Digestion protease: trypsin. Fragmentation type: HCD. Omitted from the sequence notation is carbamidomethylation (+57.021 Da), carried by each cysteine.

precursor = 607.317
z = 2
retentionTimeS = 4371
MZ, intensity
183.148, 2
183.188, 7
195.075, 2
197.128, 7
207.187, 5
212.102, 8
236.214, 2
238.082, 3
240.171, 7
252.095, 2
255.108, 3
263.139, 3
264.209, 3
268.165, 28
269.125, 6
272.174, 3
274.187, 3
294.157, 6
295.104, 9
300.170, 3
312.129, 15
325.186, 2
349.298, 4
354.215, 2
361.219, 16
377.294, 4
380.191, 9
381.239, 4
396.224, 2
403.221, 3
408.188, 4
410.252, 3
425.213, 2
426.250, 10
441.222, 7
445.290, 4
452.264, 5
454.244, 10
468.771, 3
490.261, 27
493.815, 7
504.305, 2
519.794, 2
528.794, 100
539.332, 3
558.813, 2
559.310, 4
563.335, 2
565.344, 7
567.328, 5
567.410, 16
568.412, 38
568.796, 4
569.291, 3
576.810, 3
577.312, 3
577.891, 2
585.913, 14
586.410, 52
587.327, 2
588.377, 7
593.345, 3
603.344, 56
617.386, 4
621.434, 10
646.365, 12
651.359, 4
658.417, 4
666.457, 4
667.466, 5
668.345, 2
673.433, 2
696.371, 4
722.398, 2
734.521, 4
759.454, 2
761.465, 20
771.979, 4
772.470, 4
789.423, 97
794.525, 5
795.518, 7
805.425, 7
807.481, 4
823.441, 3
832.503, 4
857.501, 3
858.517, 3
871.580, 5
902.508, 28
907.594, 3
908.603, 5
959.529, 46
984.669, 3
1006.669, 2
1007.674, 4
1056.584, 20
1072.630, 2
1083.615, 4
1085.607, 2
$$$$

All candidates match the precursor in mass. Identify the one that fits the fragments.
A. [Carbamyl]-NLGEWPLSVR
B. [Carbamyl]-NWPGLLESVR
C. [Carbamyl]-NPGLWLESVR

C; [Carbamyl]-NPGLWLESVR. A count of matched b and y ions gives 4 for A, 6 for B and 12 for C.

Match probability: 0.99
Fragment annotation: 238.082 [b2-17] | 255.108 [b2] | 268.165 [int(PGL)] | 272.174 [int(LW-28)] | 274.187 [y2] | 295.104 [b3-17] | 300.170 [int(LW)] | 312.129 [b3] | 361.219 [y3] | 408.188 [b4-17] | 425.213 [b4] | 454.244 [int(PGLW)] | 490.261 [y4] | 519.794 [y9-18^2] | 528.794 [y9^2] | 567.328 [int(PGLWL)] | 603.344 [y5] | 696.371 [int(PGLWLE)] | 789.423 [y6] | 902.508 [y7] | 959.529 [y8] | 1056.584 [y9]